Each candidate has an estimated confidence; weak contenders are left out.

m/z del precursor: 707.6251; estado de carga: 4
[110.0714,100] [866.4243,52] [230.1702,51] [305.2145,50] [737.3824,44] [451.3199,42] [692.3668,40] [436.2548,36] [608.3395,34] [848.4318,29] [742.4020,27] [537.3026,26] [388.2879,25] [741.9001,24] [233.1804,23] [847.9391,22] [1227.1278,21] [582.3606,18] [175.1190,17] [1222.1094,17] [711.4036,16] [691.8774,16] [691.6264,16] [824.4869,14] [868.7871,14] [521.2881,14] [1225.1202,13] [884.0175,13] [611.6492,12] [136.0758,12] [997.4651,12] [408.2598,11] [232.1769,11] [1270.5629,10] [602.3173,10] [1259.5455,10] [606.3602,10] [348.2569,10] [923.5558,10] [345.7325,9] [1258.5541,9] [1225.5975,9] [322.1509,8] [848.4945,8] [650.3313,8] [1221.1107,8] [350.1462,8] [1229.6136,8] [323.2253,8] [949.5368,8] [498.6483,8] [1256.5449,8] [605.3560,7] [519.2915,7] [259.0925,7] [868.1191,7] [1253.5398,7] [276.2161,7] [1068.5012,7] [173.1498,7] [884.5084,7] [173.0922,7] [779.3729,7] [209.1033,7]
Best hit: (+304.21)-MTAEEMASDELK(+304.21)EM(+15.99)RK(+304.21) (prob. 99%)
Calculated monoisotopic mass: 2826.4747 Da
Intensity explained: 32%
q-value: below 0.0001
Measured neutral mass: 2826.471 Da
Order not shown by the fragments: S8-D9, E10-R15
Interpreted peaks: 866.4243 is b5, 305.2145 is whole tag, 737.3824 is b4, 451.3199 is y1, 436.2548 is b1, 608.3395 is b3, 537.3026 is b2, 691.8774 is parent-CH4SO++++ isotope, 691.6264 is parent-CH4SO++++, 997.4651 is b6, 408.2598 is a1, 1270.5629 is b9, 519.2915 is b2-H2O, 1068.5012 is b7

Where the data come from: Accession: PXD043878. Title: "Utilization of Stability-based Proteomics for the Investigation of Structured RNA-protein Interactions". Taxon: Homo sapiens. Digest: trypsin. MS2 spectra: HCD, acquired on Orbitrap Exploris 480.